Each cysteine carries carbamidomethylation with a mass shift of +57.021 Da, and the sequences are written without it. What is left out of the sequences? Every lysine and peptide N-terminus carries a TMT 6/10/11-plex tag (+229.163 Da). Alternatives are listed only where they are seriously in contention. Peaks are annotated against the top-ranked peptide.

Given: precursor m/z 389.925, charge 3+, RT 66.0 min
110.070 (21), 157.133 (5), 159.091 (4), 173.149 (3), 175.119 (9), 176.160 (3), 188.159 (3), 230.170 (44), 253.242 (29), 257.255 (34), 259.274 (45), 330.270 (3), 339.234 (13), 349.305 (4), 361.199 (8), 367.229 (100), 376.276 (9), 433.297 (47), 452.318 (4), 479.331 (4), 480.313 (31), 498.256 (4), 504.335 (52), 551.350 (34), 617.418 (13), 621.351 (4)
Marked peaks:
m/z 110.070: imm. H
m/z 230.170: cleaved tag
m/z 339.234: a1
m/z 367.229: b1
m/z 376.276: y1
m/z 433.297: y2
m/z 452.318: a2
m/z 480.313: b2
m/z 504.335: y3
m/z 551.350: b3
m/z 617.418: y4
Best hit: HIALAGK [99%]
Molecular formula: C48[13C]8H96N12[15N]2O12
Monoisotopic mass: 1166.7541 Da
Explained intensity: 69%
Bonds covered: 6 of 6
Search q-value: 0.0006
Protein: non-specific serine/threonine protein kinase (MGAL_10B014120, A0A8B6FHR9)
Neutral mass: 1166.753 Da

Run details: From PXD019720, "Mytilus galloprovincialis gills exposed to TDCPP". Organism(s): Mytilus galloprovincialis. Enzyme: trypsin. Measurements were performed with LTQ Orbitrap Elite as the instrument.